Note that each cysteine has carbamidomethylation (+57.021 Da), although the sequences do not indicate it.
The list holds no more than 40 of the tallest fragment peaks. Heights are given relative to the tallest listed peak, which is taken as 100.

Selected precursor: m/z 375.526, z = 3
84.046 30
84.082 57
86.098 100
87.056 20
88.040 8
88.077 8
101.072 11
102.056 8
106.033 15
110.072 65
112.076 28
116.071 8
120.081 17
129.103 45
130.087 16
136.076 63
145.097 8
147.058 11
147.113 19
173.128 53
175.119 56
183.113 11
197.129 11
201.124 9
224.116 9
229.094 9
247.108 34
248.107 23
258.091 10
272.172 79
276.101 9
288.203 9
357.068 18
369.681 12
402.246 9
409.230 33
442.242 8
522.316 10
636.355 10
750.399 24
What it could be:
- (carb)-MTVNNLHPR	85%
Modifications: carbamylation on the N-terminus; Calculated mass: 1123.5557 Da; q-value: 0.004; From protein: Polymerase delta-interacting protein 3 (POLDIP3, Q9BY77); Position in protein: 282-290; Species: Homo sapiens; Order not fixed by the main ion series: M1-T2
Annotated peaks: 175.119 [y1]; 272.172 [y2]; 409.230 [y3]; 522.316 [y4]; 636.355 [y5]; 750.399 [y6]; 276.101 [b2]; 258.091 [b2-H2O]; 147.058 [a1]; 248.107 [a2]; 173.128 [int(TV-CO)]; 183.113 [int(TV-H2O)]; 201.124 [int(TV)]; 229.094 [int(NN)]; 86.098 [imm L/I]; 87.056 [imm N]; 110.072 [imm H]

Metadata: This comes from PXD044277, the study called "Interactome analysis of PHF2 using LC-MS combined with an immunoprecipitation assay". The sample is from Homo sapiens. Conditions of this sample: strain: HepG2; material: cells; genotype: overexpression of Flag/SBP-tagged PHF2; extract: anti-Flag affinity pull-down; treatment: bait: Flag/SBP-PHF2. Enzymatic digestion was performed using trypsin. Tandem mass spectra were obtained on Q Exactive by means of HCD fragmentation.